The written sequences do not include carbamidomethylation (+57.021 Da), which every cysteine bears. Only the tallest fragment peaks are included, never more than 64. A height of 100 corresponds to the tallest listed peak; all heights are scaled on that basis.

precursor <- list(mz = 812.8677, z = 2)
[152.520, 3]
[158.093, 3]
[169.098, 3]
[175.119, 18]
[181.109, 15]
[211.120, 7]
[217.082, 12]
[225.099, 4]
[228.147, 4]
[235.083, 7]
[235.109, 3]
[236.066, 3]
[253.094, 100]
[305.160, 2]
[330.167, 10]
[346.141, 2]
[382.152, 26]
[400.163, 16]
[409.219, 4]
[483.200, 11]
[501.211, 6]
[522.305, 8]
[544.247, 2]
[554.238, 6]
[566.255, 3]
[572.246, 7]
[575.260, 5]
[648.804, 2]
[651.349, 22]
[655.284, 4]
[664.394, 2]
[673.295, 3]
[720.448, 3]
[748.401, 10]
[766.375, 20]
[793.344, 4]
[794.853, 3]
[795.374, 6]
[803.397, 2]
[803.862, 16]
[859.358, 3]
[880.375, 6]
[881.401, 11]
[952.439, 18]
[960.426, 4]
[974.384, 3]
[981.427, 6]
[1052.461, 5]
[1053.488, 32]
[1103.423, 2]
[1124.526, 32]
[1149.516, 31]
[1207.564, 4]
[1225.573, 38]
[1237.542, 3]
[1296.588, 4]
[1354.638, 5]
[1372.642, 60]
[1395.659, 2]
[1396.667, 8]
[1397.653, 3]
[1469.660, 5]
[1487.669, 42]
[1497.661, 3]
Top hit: HDFTATADDELSFR
Reliability: almost certain, 99%
Lower-ranked matches: n/a
Calculated monoisotopic mass: 1623.7165 Da; Error: +2.7 ppm; Matched intensity: 76%; Cleavages seen: 12 of 13; From protein: DRK (DRK, F2XHI6); Position in protein: 7-20; Taxon: Bombyx mori; Observed mass: 1623.721 Da
Ions assigned:
[152.520, 3] = ?
[158.093, 3] = y1-NH3
[169.098, 3] = ?
[175.119, 18] = y1
[181.109, 15] = ?
[211.120, 7] = ?
[217.082, 12] = ?
[225.099, 4] = a2
[228.147, 4] = ?
[235.083, 7] = b2-H2O
[235.109, 3] = internal-SF
[236.066, 3] = ?
[253.094, 100] = b2
[305.160, 2] = y2-NH3
[330.167, 10] = ?
[346.141, 2] = ?
[382.152, 26] = b3-H2O
[400.163, 16] = b3
[409.219, 4] = y3
[483.200, 11] = b4-H2O
[501.211, 6] = b4
[522.305, 8] = y4
[544.247, 2] = ?
[554.238, 6] = b5-H2O
[566.255, 3] = ?
[572.246, 7] = b5
[575.260, 5] = ?
[648.804, 2] = ?
[651.349, 22] = y5
[655.284, 4] = b6-H2O
[664.394, 2] = ?
[673.295, 3] = b6
[720.448, 3] = ?
[748.401, 10] = ?
[766.375, 20] = y6
[793.344, 4] = ?
[794.853, 3] = ?
[795.374, 6] = ?
[803.397, 2] = ?
[803.862, 16] = precursor-H2O++
[859.358, 3] = b8
[880.375, 6] = ?
[881.401, 11] = y7
[952.439, 18] = y8
[960.426, 4] = ?
[974.384, 3] = b9
[981.427, 6] = ?
[1052.461, 5] = ?
[1053.488, 32] = y9
[1103.423, 2] = b10
[1124.526, 32] = y10
[1149.516, 31] = ?
[1207.564, 4] = y11-H2O
[1225.573, 38] = y11
[1237.542, 3] = ?
[1296.588, 4] = ?
[1354.638, 5] = y12-H2O
[1372.642, 60] = y12
[1395.659, 2] = ?
[1396.667, 8] = ?
[1397.653, 3] = ?
[1469.660, 5] = y13-H2O
[1487.669, 42] = y13
[1497.661, 3] = ?
Further peaks fit a co-eluting peptide: SEIFPATSGGAAAMCR (2+, m/z 813.37): b2 217.082, b3 330.167, y8 793.344, y9 880.375, y10 981.427, y11 1052.461, y12 1149.516, y13 1296.588

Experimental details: The sample was sourced from Bombyx mori. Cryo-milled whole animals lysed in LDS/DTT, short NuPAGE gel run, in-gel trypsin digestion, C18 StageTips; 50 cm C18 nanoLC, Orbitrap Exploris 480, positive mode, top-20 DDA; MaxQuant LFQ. Sample details: material: whole animal; time: pupa, day 3 post-pupation; stage: pupa. Proteins were subjected to digestion with trypsin. Instrument used: Orbitrap Exploris 480. Fragmentation used: HCD.